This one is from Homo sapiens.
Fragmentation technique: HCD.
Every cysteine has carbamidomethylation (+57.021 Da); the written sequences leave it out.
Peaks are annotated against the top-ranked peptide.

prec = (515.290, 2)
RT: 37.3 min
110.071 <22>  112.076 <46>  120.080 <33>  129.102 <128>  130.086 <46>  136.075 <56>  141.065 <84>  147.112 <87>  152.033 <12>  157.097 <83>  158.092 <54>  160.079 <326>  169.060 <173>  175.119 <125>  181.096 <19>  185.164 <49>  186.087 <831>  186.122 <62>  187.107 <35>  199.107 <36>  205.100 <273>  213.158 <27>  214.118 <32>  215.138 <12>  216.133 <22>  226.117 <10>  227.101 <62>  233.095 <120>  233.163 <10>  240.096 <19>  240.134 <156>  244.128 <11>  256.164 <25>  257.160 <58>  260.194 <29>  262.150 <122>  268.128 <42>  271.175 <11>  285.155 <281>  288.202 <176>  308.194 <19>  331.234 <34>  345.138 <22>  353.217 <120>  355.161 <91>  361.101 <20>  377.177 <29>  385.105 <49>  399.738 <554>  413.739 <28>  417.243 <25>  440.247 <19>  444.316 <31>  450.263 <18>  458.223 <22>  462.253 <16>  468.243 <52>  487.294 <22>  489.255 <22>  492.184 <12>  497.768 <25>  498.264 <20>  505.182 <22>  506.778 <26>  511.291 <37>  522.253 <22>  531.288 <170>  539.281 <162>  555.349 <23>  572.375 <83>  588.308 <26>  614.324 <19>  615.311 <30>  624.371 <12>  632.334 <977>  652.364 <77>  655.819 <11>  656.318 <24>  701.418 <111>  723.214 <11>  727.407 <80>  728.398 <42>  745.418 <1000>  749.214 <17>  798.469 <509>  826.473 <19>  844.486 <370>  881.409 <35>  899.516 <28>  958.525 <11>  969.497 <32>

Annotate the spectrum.
175.119 → y1 +R
288.202 → y2 +L
417.243 → y3 +E
531.288 → y4 +N
632.334 → y5 +T
745.418 → y6 +L
844.486 → y7 +V
958.525 → y8 +N
186.087 → b2 +AN
285.155 → b3 +V
271.175 → y2-NH3
614.324 → y5-H2O
615.311 → y5-NH3
727.407 → y6-H2O
728.398 → y6-NH3
826.473 → y7-H2O
413.739 → y7-H2O^2
169.060 → b2-NH3
268.128 → b3-NH3
158.092 → a2
257.160 → a3
506.778 → parent-NH3^2
185.164 → int(VL-CO)
186.122 → int(NV-CO)
213.158 → int(VL)
214.118 → int(NV)
215.138 → int(LT)
345.138 → int(TNE)
458.223 → int(LTNE)

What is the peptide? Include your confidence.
{"ANVLTNELR": "good, 90%"}

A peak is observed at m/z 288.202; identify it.
The peak at m/z 288.202 comes from y2, that is, the last 2 residues (LR), charge 1+.

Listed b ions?
b2 and b3.

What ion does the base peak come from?
m/z 745.418 represents y6, namely the last 6 residues (LTNELR), charge 1+.